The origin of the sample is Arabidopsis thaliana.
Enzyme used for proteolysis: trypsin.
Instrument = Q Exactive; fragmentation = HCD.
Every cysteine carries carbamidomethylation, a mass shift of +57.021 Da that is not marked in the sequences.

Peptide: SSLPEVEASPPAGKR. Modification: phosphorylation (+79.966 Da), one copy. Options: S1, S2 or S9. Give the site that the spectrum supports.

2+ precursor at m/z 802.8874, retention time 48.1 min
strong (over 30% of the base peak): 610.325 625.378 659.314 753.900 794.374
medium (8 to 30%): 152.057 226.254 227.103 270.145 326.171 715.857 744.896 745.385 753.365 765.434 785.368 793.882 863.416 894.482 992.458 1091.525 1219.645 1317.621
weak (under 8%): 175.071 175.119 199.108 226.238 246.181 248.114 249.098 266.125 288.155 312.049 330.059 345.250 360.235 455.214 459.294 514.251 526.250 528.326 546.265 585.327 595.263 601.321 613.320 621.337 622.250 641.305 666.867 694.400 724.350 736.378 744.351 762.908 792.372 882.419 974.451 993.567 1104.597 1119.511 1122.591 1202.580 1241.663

The fragment evidence, y12++ at 659.314, y9 at 992.458 and y12 at 1317.621, agrees with S9 but not with S2. y12++ at 659.314, y9 at 992.458 and y12 at 1317.621 can be matched with the modification on S9, but not with it on S1. The answer is S9, corresponding to SSLPEVEAS(ph)PPAGKR.

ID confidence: high
Annotation: y1 175.119; y3 360.235; y5 528.326; y6 625.378; y7 792.372; y8 863.416; y9 992.458; y10 1091.525; y10++ 546.265; y12 1317.621; y12++ 659.314; y13++ 715.857; b2 175.071; b3 288.155; b5 514.251; b6 613.320; y7-H3PO4 694.400; y8-H3PO4 765.434; y9-H3PO4 894.482; y9-H2O 974.451; y11-H3PO4 1122.591; y12-H3PO4 1219.645; y12-H3PO4++ 610.325; y13-H3PO4++ 666.867; b3-H2O 270.145; b7-H2O 724.350; b9-H3PO4 882.419; a6 585.327; parent-H3PO4++ 753.900; parent-H2O++ 793.882; parent-NH3++ 794.374; PE-CO internal 199.108; PE internal 227.103; PEV internal 326.171; PEVE internal 455.214; PEVEA internal 526.250